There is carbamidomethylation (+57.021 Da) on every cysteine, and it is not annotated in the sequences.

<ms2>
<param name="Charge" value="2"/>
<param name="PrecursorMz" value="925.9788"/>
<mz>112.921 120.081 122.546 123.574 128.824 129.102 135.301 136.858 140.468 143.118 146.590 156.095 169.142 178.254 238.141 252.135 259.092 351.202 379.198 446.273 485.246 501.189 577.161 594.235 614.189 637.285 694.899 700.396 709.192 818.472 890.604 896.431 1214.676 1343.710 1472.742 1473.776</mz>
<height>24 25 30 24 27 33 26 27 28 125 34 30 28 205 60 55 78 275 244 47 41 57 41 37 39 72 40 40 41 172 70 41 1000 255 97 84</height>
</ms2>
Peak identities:
mz,ion
252.135,a3+
259.092,internal-EE
351.202,a4+
379.198,b4+
446.273,y4+
637.285,b6+
700.396,y7-NH3+
818.472,y8+
1214.676,y12+
1343.710,y13+
1472.742,y14+
Call: [Gln->pyro-Glu]-QPAVEEPAEVTATVLASR
How sure: 90%
Runners-up: none
Mods: cyclisation to pyroglutamate on the N-terminus
Formula: C80H131N21O29
Bonds covered: 5 of 17
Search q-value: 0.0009
Precursor neutral mass: 1849.943 Da
Residues whose order the peaks leave open: Q1-V4, P7-V10, T11-V14, L15-R18

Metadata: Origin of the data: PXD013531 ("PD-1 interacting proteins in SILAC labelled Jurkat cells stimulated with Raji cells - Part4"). Material from Homo sapiens was analysed. Sample conditions: strain: Jurkat T cells with heavy-labelled Raji B cells; material: PD-1-OST affinity-purified complexes from cell lysate; extract: Strep-Tactin affinity purification. Cleaved with trypsin. What were the spectra measured on? Orbitrap Fusion Lumos. Processing: isotope clusters collapsed and converted to charge 1; other peaks left as measured.